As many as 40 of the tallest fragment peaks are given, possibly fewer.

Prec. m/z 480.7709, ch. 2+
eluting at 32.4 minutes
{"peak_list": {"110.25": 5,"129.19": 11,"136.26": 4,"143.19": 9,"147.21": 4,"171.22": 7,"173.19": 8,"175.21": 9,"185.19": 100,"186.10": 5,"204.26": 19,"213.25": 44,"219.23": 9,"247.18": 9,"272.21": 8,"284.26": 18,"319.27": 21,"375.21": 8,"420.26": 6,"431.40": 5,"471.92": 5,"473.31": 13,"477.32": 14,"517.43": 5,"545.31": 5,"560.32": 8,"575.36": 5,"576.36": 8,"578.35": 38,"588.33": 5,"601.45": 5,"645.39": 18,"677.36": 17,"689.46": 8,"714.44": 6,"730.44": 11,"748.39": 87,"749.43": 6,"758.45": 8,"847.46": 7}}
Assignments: {"y1-H2O": 129.19, "y1": 147.21, "a2": 185.19, "y2": 204.26, "b2": 213.25, "b3": 284.26, "y3": 319.27, "y4": 420.26, "precursor-H2O++": 471.92, "y5": 477.32, "y6-H2O": 560.32, "y6": 578.35, "y7": 677.36, "y8-H2O": 730.44, "y8": 748.39, "y8 isotope": 749.43, "y9": 847.46}
Match: LVAVTGTN(+0.98)GK 0.99
Modified residues: deamidation on N8
Molecular formula: C41H73N11O15
Precursor error: -1.6 ppm
Share of listed intensity explained: 71%
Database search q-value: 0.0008
Order not shown by the fragments: none

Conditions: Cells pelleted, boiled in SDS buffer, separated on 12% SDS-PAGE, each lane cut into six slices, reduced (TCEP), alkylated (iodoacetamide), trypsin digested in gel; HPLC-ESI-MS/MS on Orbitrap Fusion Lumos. Experimental condition: organism: Salmonella enterica serovar Typhimurium; material: cells; medium: M9CA medium with glucose. Protease used: trypsin. The instrument was Orbitrap Fusion Lumos. Expect fragment mass errors of up to 0.5 m/z.